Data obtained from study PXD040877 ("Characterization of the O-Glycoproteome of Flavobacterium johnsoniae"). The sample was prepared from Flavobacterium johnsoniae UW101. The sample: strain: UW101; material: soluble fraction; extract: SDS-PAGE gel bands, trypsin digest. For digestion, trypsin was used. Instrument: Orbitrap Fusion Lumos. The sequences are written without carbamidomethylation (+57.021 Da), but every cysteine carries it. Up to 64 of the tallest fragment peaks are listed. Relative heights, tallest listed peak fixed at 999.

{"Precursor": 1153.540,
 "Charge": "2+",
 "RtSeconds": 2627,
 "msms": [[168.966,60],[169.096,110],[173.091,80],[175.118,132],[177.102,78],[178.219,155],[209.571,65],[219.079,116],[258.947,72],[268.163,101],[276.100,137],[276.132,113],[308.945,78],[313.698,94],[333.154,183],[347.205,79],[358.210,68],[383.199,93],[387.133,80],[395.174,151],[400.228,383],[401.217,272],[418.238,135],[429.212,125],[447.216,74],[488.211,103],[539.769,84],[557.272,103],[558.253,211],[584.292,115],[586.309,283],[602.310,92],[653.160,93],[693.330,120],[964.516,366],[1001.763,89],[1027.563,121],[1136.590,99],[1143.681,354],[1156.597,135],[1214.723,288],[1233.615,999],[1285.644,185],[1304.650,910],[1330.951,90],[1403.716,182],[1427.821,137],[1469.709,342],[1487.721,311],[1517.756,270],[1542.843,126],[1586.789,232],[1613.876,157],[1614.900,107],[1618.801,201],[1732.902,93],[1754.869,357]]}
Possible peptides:
* AM(ox)GFEPAVW(ox)EELNTIWPQR (probable)
Modifications: oxidation on M2 and oxidation on W9
Elemental formula: C105H152N26O31S
Intensity explained: 32%
Bonds covered: 11 of 18
Protein: Uncharacterized protein (Fjoh_4680, A5FAU6)
Residues: 166-184
Protein's organism: Flavobacterium johnsoniae
Precursor neutral mass: 2305.065 Da
Peak assignments:
175.118	y1
219.079	b2
268.163	internal PAV
276.100	b3
383.199	y3-NH3
400.228	y3
401.217	internal TIW
488.211	b5-CH4SO
586.309	y4
1027.563	y8
1156.597	y9
1285.644	y10
1469.709	y11-H2O
1487.721	y11
1586.789	y12
1754.869	y14